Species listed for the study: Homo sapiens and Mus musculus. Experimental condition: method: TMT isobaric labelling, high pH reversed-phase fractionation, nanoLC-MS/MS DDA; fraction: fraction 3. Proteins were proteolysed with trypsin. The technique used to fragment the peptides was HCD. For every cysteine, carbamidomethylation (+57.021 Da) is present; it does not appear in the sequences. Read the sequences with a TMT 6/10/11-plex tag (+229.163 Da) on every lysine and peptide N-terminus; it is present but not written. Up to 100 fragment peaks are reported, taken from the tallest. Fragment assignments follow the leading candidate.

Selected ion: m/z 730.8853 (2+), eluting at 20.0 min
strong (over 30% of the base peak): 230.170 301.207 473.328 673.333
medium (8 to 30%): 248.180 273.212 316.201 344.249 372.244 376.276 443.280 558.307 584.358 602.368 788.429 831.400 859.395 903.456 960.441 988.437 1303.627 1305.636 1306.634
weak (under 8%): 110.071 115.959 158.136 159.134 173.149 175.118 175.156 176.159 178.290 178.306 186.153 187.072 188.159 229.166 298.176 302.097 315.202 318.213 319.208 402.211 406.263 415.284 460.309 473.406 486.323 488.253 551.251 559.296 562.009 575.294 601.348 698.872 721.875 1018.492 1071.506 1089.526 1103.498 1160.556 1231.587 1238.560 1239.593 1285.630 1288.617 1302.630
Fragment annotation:
  187.07 int(AD)
  230.17 whole tag
  273.21 a1
  301.21 b1
  302.10 int(ADD)
  344.25 a2
  372.24 b2
  376.28 y1
  415.28 a3
  443.28 b3
  473.33 y2
  558.31 b4
  584.36 y3-H2O
  602.37 y3
  673.33 b5
  721.88 precursor-H2O^2
  788.43 y5
  831.40 a7
  859.40 b7
  903.46 y6
  960.44 a8
  988.44 b8
  1018.49 y7
  1071.51 y8-H2O
  1089.53 y8
  1160.56 y9
Peptide call: AAADDGEEPK - near certain
Modified residues: only the fixed ones; Calculated monoisotopic mass: 1459.7560 Da; Precursor mass error: +0.0 ppm; Bond coverage: 8 of 9; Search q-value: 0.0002; Neutral mass: 1459.756 Da; Order not shown by the fragments: G6-E7